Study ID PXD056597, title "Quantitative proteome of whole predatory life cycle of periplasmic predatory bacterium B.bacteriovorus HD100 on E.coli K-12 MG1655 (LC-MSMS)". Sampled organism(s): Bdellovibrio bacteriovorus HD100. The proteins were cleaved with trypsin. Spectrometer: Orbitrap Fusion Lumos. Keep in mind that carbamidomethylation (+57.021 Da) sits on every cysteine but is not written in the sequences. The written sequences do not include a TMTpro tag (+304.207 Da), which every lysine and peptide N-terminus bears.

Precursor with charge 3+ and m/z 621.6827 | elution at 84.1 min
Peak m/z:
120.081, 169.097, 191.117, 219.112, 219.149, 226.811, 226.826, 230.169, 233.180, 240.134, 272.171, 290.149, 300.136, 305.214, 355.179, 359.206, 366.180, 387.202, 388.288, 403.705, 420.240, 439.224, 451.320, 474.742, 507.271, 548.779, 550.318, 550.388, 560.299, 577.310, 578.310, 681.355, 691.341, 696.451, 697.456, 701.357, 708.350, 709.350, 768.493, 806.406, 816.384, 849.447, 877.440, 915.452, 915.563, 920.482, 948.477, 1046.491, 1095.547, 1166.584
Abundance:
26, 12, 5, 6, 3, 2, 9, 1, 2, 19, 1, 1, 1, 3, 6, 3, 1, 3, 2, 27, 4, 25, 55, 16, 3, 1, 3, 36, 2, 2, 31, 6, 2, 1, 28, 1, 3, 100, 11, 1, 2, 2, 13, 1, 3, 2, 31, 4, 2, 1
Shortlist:
1. DSAMPAAFAFVK 0.99
Modifications: only the fixed ones; Formula: C74[13C]14H137N15[15N]4O22S; Calculated monoisotopic mass: 1862.0257 Da; Matched intensity: 79%; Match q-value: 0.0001; Neutral mass: 1862.026 Da; Residues the ladder does not order: none
Explained peaks:
451.320: y1
550.388: y2
697.456: y3
768.493: y4
915.563: y5
420.240: b1
507.271: b2
578.310: b3
709.350: b4
806.406: b5
877.440: b6
948.477: b7
1095.547: b8
1166.584: b9
560.299: b3-H2O
691.341: b4-H2O
550.318: a3
681.355: a4
849.447: a6
920.482: a7
169.097: internal-PA
191.117: internal-AF-CO
219.112: internal-AF
240.134: internal-PAA
290.149: internal-AAF
300.136: internal-AMP
366.180: internal-FAF
387.202: internal-PAAF
120.081: imm F
305.214: whole tag